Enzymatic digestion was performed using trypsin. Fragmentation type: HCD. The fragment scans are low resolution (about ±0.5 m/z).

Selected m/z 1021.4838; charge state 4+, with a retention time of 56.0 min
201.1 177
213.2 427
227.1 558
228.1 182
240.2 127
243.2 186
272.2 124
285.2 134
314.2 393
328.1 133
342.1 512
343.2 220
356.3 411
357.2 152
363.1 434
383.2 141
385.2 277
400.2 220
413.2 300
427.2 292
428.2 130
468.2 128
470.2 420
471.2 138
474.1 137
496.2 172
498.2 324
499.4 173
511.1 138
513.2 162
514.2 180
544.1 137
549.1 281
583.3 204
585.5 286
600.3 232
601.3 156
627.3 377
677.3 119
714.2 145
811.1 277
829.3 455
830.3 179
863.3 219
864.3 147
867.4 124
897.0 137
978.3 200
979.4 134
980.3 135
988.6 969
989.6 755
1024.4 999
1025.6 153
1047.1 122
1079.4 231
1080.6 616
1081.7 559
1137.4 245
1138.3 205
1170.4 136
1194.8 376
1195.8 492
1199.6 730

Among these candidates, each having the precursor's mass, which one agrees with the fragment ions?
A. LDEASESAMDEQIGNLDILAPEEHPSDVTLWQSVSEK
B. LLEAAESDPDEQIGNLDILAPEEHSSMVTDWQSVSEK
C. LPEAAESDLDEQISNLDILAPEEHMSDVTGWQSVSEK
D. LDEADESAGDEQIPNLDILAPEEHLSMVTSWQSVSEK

LLEAAESDPDEQIGNLDILAPEEHSSMVTDWQSVSEK, candidate B. Counting the matched b and y ions gives 4 for A, 21 for B, 6 for C and 8 for D.

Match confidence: 99%
Labelled peaks:
ion	m/z
y18++	1024.4
y17++	988.6
y19++	1080.6
b2+	227.1
b8+	829.3
y3+	363.1
b3+	356.3
b6+	627.3
y21++	1194.8
b5+	498.2
b4+	427.2
y5+	549.1
y9+	1079.4
y7+	863.3
y8+	978.3
b8+ isotope	830.3
y7+ isotope	864.3
b7+	714.2
b11+	1170.4
y8+ isotope	979.4
a3+	328.1
y6+	677.3